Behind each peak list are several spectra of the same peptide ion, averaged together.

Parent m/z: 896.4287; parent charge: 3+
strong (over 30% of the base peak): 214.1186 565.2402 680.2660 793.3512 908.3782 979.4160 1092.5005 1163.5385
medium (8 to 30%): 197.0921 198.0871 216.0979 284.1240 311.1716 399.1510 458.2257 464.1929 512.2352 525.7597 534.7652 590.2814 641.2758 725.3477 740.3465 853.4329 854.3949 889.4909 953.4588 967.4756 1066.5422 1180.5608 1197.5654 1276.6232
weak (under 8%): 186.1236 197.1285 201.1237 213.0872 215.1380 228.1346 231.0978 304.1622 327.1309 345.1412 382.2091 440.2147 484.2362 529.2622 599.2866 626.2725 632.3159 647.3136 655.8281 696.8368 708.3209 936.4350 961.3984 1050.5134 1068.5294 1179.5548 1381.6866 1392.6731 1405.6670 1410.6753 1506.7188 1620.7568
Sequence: VNPADDIEVIN[+0.9840]TELALADLDTC[+57.0215]ER
Match probability: 99%
PTMs: deamidation on N11 and carbamidomethylation on C22 | Formula: C112H183N29O45S | Monoisotopic mass: 2686.2644 Da | Cleavages seen: 19 of 23 | Order not shown by the fragments: V1-N2, D5-I7, E23-R24
Peak identities: 304.16 (y2), 464.19 (y3), 565.24 (y4), 680.27 (y5), 793.35 (y6), 908.38 (y7), 979.42 (y8), 1092.50 (y9), 1163.54 (y10), 1276.62 (y11), 1405.67 (y12), 1506.72 (y13), 214.12 (b2), 311.17 (b3), 382.21 (b4), 725.35 (b7), 854.39 (b8), 953.46 (b9), 1066.54 (b10), 961.40 (y8-18), 197.09 (b2-17), 708.32 (b7-17), 936.44 (b9-17), 186.12 (a2), 213.09 (internal-TE-18), 231.10 (internal-TE), 284.12 (internal-PAD), 399.15 (internal-PADD), 512.24 (internal-PADDI), 641.28 (internal-PADDIE)

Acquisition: The biological source of the sample is Escherichia coli. The data were collected using HCD fragmentation.